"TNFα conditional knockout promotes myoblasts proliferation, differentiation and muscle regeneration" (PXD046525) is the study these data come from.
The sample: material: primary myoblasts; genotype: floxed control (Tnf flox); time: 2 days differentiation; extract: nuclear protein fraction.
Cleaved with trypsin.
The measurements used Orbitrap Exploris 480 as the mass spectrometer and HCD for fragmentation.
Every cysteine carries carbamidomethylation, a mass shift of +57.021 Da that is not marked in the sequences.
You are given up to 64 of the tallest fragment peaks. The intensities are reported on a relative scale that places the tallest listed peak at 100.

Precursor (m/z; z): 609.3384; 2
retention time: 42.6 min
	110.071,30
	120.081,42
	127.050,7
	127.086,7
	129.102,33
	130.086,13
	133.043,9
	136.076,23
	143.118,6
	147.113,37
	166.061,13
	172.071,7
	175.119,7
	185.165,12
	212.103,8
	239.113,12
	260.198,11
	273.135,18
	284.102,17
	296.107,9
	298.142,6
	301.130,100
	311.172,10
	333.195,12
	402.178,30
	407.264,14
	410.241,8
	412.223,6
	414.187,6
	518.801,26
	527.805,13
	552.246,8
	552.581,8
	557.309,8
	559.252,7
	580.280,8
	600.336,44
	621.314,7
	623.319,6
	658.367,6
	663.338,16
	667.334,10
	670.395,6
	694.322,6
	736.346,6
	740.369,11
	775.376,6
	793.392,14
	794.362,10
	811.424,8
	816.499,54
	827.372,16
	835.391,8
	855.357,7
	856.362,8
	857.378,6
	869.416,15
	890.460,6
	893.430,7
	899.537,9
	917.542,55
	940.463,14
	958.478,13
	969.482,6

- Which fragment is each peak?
  - y1 +K, 147.113
- y2 +I, 260.198
- y3 +F, 407.264
- y7, 816.499
- y8 +T, 917.542
- y9^2 +H, 527.805
- b2 +YH, 301.130
- b3 +T, 402.178
- b8, 958.478
- y1-H2O, 129.102
- y1-NH3, 130.086
- y8-H2O, 899.537
- y9-H2O^2, 518.801
- b7-H2O, 793.392
- b8-H2O, 940.463
- a2, 273.135
- prec-H2O^2, 600.336
- int(PN), 212.103
- int(HT), 239.113
- int(PNV), 311.172
- int(PNVV), 410.241
- int(PNVVF), 557.309
- int(PNVVFI), 670.395
- imm(H), 110.071
- imm(F), 120.081
- imm(Y), 136.076

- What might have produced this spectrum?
  - YHTPNVVFIK, 99%

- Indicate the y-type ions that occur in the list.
  y1, y2, y3, y7, y8 and y9.

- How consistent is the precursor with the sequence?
  By calculation the m/z is 609.3375, which means an error of +1.5 ppm.

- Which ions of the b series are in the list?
  b2, b3 and b8.